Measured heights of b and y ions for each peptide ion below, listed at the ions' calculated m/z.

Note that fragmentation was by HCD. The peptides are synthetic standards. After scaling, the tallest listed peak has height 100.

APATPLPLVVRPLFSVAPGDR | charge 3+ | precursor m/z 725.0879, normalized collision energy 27
[169.097, 11.0] (b2)
[175.119, 3.2] (y1)
[240.134, 8.1] (b3)
[341.182, 28.4] (b4)
[438.235, 0.6] (b5)
[444.220, 1.1] (y4)
[515.257, 0.6] (y5)
[551.319, 3.9] (b6)
[558.350, 0.5] (b11++)
[607.836, 0.6] (y11++)
[657.370, 1.6] (y12++)
[706.904, 1.0] (y13++)
[763.446, 0.7] (y14++)
[811.972, 25.6] (y15++)
[868.515, 3.7] (y16++)
[917.041, 100.0] (y17++)
[967.565, 13.9] (y18++)
[1003.083, 16.9] (y19++)
[1051.610, 0.6] (y20++)

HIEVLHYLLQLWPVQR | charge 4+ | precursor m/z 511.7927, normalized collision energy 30
[175.119, 4.0] (y1)
[250.153, 12.3] (y4++)
[251.150, 5.7] (b2)
[303.178, 4.8] (y2)
[365.206, 9.0] (b6++)
[380.193, 1.0] (b3)
[402.246, 6.1] (y3)
[446.737, 15.9] (b7++)
[499.299, 100.0] (y4)
[503.279, 28.1] (b8++)
[515.957, 1.2] (b12+++)
[559.821, 29.4] (b9++)
[592.345, 1.5] (b5)
[623.851, 58.7] (b10++)
[680.393, 8.0] (b11++)
[685.378, 5.7] (y5)
[729.404, 1.5] (b6)
[1118.636, 2.1] (b9)
[1246.694, 1.5] (b10)

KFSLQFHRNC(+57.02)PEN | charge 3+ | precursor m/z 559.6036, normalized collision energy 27
[133.061, 35.1] (y1)
[262.103, 2.7] (y2)
[276.171, 5.2] (b2)
[359.156, 23.4] (y3)
[444.740, 2.8] (b7++)
[463.698, 2.6] (y7++)
[519.187, 4.2] (y4)
[522.791, 4.2] (b8++)
[537.233, 2.5] (y8++)
[579.812, 6.5] (b9++)
[601.262, 4.5] (y9++)
[604.345, 3.2] (b5)
[657.804, 6.1] (y10++)
[659.827, 26.1] (b10++)
[701.320, 56.9] (y11++)
[708.354, 3.3] (b11++)
[751.414, 3.0] (b6)
[772.875, 56.7] (b12++)
[774.854, 100.0] (y12++)
[789.331, 8.0] (y6)
[926.390, 5.6] (y7)
[1073.458, 4.4] (y8)

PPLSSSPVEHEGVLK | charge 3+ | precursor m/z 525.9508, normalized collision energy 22
[147.113, 40.9] (y1)
[195.113, 8.3] (b2)
[260.197, 12.7] (y2)
[341.698, 37.6] (y6++)
[406.219, 27.8] (y7++)
[416.287, 9.5] (y4)
[504.280, 43.0] (y9++)
[516.261, 59.3] (b10++)
[545.329, 29.1] (y5)
[569.293, 38.5] (b6)
[580.783, 32.9] (b11++)
[634.828, 25.9] (y12++)
[658.828, 72.7] (b13++)
[682.388, 39.7] (y6)
[691.370, 32.6] (y13++)
[715.370, 81.7] (b14++)
[739.896, 100.0] (y14++)
[765.414, 26.7] (b8)
[811.431, 33.6] (y7)
[894.457, 12.7] (b9)

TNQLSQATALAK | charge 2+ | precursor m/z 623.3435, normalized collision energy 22
[147.113, 10.5] (y1)
[216.098, 37.6] (b2)
[218.150, 21.7] (y2)
[331.234, 9.9] (y3)
[344.156, 55.7] (b3)
[351.711, 0.6] (y7++)
[402.271, 11.5] (y4)
[451.769, 0.4] (y9++)
[457.241, 40.5] (b4)
[503.319, 14.3] (y5)
[515.798, 40.9] (y10++)
[544.273, 6.6] (b5)
[572.820, 10.0] (y11++)
[574.356, 20.3] (y6)
[672.331, 3.2] (b6)
[702.414, 19.4] (y7)
[743.368, 3.8] (b7)
[789.446, 100.0] (y8)
[844.416, 2.2] (b8)
[902.531, 46.9] (y9)
[915.453, 2.2] (b9)
[1028.537, 4.2] (b10)
[1030.589, 26.5] (y10)
[1099.574, 3.0] (b11)

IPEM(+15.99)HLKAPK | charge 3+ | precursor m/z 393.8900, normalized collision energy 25
[147.113, 1.1] (y1)
[211.144, 0.8] (b2)
[244.166, 6.3] (y2)
[278.694, 0.7] (y5++)
[312.644, 0.6] (b5++)
[315.203, 3.5] (y3)
[420.742, 2.7] (y7++)
[443.298, 2.1] (y4)
[485.263, 7.4] (y8++)
[517.279, 0.2] (b9++)
[533.789, 100.0] (y9++)
[556.382, 1.4] (y5)
[624.281, 2.3] (b5)
[693.441, 1.6] (y6)
[840.476, 1.1] (y7)
[969.519, 0.6] (y8)

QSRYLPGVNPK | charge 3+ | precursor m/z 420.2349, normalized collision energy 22
[147.113, 0.8] (y1)
[216.098, 0.2] (b2)
[229.142, 0.1] (y4++)
[244.166, 4.6] (y2)
[268.135, 3.6] (b4++)
[306.179, 100.0] (y6++)
[324.677, 18.0] (b5++)
[358.208, 2.9] (y3)
[362.721, 0.9] (y7++)
[372.199, 1.4] (b3)
[373.203, 3.8] (b6++)
[401.714, 0.7] (b7++)
[451.248, 0.4] (b8++)
[457.277, 3.2] (y4)
[508.270, 0.6] (b9++)
[514.298, 22.5] (y5)
[522.303, 1.3] (y9++)
[535.262, 11.2] (b4)
[556.796, 0.5] (b10++)
[565.819, 6.5] (y10++)
[611.351, 79.4] (y6)
[648.346, 27.9] (b5)
[724.435, 0.3] (y7)
[802.421, 0.3] (b7)
[887.499, 0.2] (y8)

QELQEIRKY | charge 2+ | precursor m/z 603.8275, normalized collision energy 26
[182.081, 8.2] (y1)
[258.108, 49.5] (b2)
[310.176, 14.4] (y2)
[371.193, 35.6] (b3)
[418.735, 8.3] (y6++)
[466.277, 35.2] (y3)
[475.277, 35.9] (y7++)
[499.251, 9.3] (b4)
[513.291, 18.3] (b8++)
[539.798, 14.9] (y8++)
[579.361, 35.9] (y4)
[628.294, 5.5] (b5)
[708.404, 57.1] (y5)
[836.462, 63.9] (y6)
[897.479, 9.4] (b7)
[949.547, 100.0] (y7)
[1078.589, 13.5] (y8)

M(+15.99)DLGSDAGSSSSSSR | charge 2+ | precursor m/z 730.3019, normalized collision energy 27
[263.070, 59.9] (b2)
[376.154, 75.4] (b3)
[433.175, 11.3] (b4)
[523.247, 13.8] (y5)
[599.271, 16.2] (y13++)
[610.279, 15.6] (y6)
[635.234, 12.9] (b6)
[697.311, 16.3] (y7)
[706.271, 13.0] (b7)
[754.333, 47.7] (y8)
[825.370, 50.8] (y9)
[940.397, 33.1] (y10)
[1027.429, 28.7] (y11)
[1084.450, 100.0] (y12)
[1197.534, 30.0] (y13)

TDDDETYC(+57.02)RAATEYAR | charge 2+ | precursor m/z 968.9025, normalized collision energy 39
[175.119, 100.0] (y1)
[217.082, 40.1] (b2)
[246.156, 12.5] (y2)
[332.109, 18.5] (b3)
[409.219, 40.1] (y3)
[447.136, 19.4] (b4)
[469.246, 11.4] (y8++)
[538.262, 21.3] (y4)
[630.793, 6.9] (y10++)
[639.310, 16.3] (y5)
[681.317, 25.7] (y11++)
[710.347, 30.3] (y6)
[745.838, 54.0] (y12++)
[781.384, 54.4] (y7)
[803.352, 28.3] (y13++)
[860.865, 21.9] (y14++)
[1528.586, 5.8] (b13)

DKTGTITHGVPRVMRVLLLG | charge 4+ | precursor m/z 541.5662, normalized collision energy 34
[173.092, 17.6] (b3++)
[189.123, 19.9] (y2)
[244.129, 27.1] (b2)
[345.177, 5.8] (b3)
[482.962, 36.5] (y13+++)
[503.246, 5.4] (b5)
[516.645, 20.6] (y14+++)
[554.340, 4.9] (y15+++)
[577.366, 12.4] (y10++)
[588.022, 12.4] (y16+++)
[607.029, 43.8] (y17+++)
[616.330, 9.7] (b6)
[621.352, 7.1] (b17+++)
[632.344, 3.9] (b12++)
[640.712, 100.0] (y18+++)
[655.410, 89.6] (y12++)
[723.940, 76.8] (y13++)
[774.464, 74.8] (y14++)
[831.006, 16.6] (y15++)
[910.040, 6.0] (y17++)